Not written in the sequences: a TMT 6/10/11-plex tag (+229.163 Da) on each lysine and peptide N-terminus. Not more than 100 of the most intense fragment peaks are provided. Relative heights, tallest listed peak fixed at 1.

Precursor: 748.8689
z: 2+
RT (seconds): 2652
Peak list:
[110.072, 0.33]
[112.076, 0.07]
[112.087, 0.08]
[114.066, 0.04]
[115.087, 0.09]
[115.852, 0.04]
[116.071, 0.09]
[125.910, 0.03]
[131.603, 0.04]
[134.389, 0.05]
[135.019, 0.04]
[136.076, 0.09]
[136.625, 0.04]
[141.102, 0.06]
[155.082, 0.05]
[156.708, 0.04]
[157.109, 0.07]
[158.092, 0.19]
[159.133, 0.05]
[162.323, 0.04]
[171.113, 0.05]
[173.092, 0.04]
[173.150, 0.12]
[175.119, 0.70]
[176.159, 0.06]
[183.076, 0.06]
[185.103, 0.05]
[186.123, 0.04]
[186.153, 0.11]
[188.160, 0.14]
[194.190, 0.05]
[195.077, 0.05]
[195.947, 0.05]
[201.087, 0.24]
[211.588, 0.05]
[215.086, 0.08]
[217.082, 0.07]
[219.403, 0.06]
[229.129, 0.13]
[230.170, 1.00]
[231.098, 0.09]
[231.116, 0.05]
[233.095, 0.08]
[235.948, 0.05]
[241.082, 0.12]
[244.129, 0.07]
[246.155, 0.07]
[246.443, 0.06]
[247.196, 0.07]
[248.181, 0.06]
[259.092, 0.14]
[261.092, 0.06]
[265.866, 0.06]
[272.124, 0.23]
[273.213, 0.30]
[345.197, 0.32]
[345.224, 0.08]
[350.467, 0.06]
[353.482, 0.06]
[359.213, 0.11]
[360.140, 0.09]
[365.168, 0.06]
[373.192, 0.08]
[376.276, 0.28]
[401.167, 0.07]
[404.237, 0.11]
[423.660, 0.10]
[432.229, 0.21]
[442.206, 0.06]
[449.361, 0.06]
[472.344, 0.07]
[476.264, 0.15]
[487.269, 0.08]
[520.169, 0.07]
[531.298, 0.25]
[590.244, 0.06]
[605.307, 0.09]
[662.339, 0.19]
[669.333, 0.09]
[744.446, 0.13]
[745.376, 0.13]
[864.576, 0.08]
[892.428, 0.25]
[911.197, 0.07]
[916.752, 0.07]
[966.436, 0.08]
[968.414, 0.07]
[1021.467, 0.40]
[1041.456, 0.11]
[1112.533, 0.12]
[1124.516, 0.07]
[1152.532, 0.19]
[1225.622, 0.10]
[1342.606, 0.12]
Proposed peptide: DSVMTEEMVAR
Estimated probability: 99%
Modified residues: only the fixed ones
Monoisotopic mass: 1495.7214 Da
Measured neutral mass: 1495.723 Da
Order taken from the database: T5-E6
Annotated peaks: {"112.087": "imm R-NH3", "157.109": "y1-H2O", "158.092": "y1-NH3", "175.119": "y1", "229.129": "y2-NH3", "230.170": "cleaved tag", "246.155": "y2", "345.197": "b1", "345.224": "y3", "360.140": "int. TEE", "404.237": "a2", "432.229": "b2", "476.264": "y4", "531.298": "b3", "605.307": "y5", "662.339": "b4", "745.376": "b5-H2O", "892.428": "b6", "966.436": "y8", "1021.467": "b7"}

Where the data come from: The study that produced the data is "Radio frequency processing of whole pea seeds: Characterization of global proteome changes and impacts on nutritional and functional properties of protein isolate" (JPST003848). The origin of the sample is Lathyrus oleraceus subsp. oleraceus. The protease used was trypsin. Peptides were fragmented with HCD and the spectra were recorded on Q Exactive.